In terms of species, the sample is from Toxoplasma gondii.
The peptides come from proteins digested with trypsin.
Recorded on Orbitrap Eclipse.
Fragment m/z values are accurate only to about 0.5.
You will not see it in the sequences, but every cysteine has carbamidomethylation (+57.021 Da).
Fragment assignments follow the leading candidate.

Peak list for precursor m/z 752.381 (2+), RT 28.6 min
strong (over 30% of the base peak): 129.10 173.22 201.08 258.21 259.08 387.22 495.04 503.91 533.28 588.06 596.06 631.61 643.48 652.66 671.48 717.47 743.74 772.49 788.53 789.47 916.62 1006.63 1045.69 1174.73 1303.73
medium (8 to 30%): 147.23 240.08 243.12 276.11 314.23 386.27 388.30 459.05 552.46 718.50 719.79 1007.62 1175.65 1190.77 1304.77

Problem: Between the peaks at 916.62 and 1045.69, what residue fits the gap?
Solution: Measured gap 129.07 versus residue mass 129.04: a match to glutamate (E).

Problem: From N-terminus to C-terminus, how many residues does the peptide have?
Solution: Residues: 13.

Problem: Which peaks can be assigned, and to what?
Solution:
| m/z | ion |
|---|---|
| 788.53 | y7 |
| 173.22 | a2 |
| 201.08 | b2 |
| 916.62 | y8 |
| 652.66 | y11++ |
| 588.06 | y10++ |
| 717.47 | y6 |
| 129.10 | y1-H2O |
| 743.74 | precursor-H2O++ |
| 1045.69 | y9 |
| 1303.73 | y11 |
| 789.47 | y7 13C |
| 1174.73 | y10 |
| 533.28 | y4 |
| 147.23 | y1 |
| 386.27 | y3-H2O |
| 1175.65 | y10 13C |
| 718.50 | y6 13C |
| 276.11 | y2 |
| 459.05 | y8++ |
| 1304.77 | y11 13C |

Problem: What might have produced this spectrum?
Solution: SLEEEKAALEQEK - firm

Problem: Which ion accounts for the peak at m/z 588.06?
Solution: The peak at m/z 588.06 is assigned to y10++, which represents the last 10 residues (EEKAALEQEK), charge 2+.

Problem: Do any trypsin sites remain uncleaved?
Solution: 1: after K6.